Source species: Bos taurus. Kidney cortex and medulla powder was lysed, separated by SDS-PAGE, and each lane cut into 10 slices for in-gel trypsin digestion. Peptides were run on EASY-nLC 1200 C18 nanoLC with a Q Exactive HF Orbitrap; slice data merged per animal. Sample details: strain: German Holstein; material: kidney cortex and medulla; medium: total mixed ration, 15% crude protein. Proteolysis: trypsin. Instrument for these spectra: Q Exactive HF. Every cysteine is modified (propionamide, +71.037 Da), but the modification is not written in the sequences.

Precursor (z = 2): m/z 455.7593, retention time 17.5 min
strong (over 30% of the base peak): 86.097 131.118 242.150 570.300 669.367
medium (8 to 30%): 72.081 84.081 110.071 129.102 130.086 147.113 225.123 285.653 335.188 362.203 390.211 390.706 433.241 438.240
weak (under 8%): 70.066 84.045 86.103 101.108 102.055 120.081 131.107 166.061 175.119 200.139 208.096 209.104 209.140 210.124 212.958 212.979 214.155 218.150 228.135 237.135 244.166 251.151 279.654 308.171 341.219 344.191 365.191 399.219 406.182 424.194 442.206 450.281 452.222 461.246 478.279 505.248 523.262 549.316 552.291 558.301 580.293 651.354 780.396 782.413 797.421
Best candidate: LQVHAGSAK
Confidence: 99%
Other candidates: none
Mods: none | Monoisotopic mass: 909.5032 Da | Matched intensity: 81% | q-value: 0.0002 | Protein: Peroxisomal 2,4-dienoyl-CoA reductase [(3E)-enoyl-CoA-producing] (DECR2, Q3ZBW6) | Protein positions: 174-182 | Observed mass: 909.504 Da | Order taken from the database: G6-S7
Interpreted peaks: y(1) = 147.113, y(2) = 218.150, y(4) = 362.203, y(5) = 433.241, y(6) = 570.300, y(6)++ = 285.653, y(7) = 669.367, y(7)++ = 335.188, y(8) = 797.421, y(8)++ = 399.219, b(2) = 242.150, b(3) = 341.219, b(4) = 478.279, b(5) = 549.316, y(1)-H2O = 129.102, y(1)-NH3 = 130.086, y(2)-H2O = 200.139, y(4)-H2O = 344.191, y(6)-H2O = 552.291, y(7)-H2O = 651.354, y(8)-NH3 = 780.396, y(8)-H2O++ = 390.211, y(8)-NH3++ = 390.706, b(2)-NH3 = 225.123, b(4)-NH3 = 461.246, a(2) = 214.155, a(4) = 450.281, HA internal = 209.104, VH-CO internal = 209.140, QV internal = 228.135, VH internal = 237.135, VHA internal = 308.171, QVH internal = 365.191, immonium V = 72.081, immonium Q-NH3 = 84.045, immonium K-NH3 = 84.081, immonium L/I = 86.097, immonium K = 101.108, immonium H = 110.071